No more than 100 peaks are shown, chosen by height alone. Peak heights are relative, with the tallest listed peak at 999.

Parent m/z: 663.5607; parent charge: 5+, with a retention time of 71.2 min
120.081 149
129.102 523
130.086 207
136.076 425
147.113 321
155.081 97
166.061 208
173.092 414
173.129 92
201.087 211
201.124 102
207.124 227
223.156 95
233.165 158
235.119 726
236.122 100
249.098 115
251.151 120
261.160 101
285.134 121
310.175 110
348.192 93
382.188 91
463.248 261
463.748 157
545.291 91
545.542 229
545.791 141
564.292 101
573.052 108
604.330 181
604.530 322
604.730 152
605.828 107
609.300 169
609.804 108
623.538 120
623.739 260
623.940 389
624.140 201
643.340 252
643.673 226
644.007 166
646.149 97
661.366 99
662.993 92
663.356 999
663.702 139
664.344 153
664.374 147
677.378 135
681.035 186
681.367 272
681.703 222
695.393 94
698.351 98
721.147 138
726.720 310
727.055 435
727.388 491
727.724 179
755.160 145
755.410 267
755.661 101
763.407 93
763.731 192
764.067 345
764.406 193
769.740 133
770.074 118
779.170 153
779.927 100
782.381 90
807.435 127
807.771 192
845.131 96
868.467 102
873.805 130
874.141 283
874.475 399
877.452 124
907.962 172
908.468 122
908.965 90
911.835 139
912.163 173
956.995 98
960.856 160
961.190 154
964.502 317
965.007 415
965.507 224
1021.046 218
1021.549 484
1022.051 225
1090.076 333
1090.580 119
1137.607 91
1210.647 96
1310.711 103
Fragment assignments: 120.081 [imm(F)]; 129.102 [y1-18]; 130.086 [y1-17]; 136.076 [imm(Y)]; 147.113 [y1]; 173.092 [a2]; 201.087 [b2]; 310.175 [y2]; 348.192 [internal FLS]; 382.188 [internal PHF]; 463.248 [y7^2]; 463.748 [y7^2 M+1]; 609.300 [y9^2]; 609.804 [y9^2 M+1]; 623.538 [y25^5]; 623.739 [y25^5 M+1]; 623.940 [y25^5 M+2]; 624.140 [y25^5 M+3]; 643.340 [y15^3]; 643.673 [y15^3 M+1]; 644.007 [y15^3 M+2]; 681.035 [y16^3]; 681.367 [y16^3 M+1]; 681.703 [y16^3 M+2]; 698.351 [y5]; 726.720 [y17^3]; 727.055 [y17^3 M+1]; 727.388 [y17^3 M+2]; 727.724 [y17^3 M+3]; 782.381 [b7]; 873.805 [y21^3]; 874.141 [y21^3 M+1]; 874.475 [y21^3 M+2]; 877.452 [b8-18]; 907.962 [y14^2]; 908.468 [y14^2 M+1]; 908.965 [y14^2 M+2]; 964.502 [y15^2]; 965.007 [y15^2 M+1]; 965.507 [y15^2 M+2]; 1021.046 [y16^2]; 1021.549 [y16^2 M+1]; 1022.051 [y16^2 M+2]
Matches:
1. AEPHFLSILQHLLLVRNDYEARPQYYK (confident)
Modified residues: none; Molecular formula: C154H233N41O41; Error: +7.9 ppm; Share of listed intensity explained: 52%; Cleavages seen: 12 of 26; Protein match: Protein diaphanous homolog 1 (DIAPH1, O60610); Residues: 406-432; Precursor neutral mass: 3312.767 Da; Order taken from the database: A1-E2, P3-L6, I8-Q10, L14-D18, Y19-E20, A21-R22, P23-Y25

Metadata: The biological source of the sample is Homo sapiens. The sample: clinical group: histologically normal; time: adult; material: natural killer cells; extract: basic reversed-phase peptide fractionation; method: basic reversed-phase fractionation, LTQ Orbitrap Elite; fraction: 16. The digest was prepared with trypsin. The peptide ions were fragmented by HCD.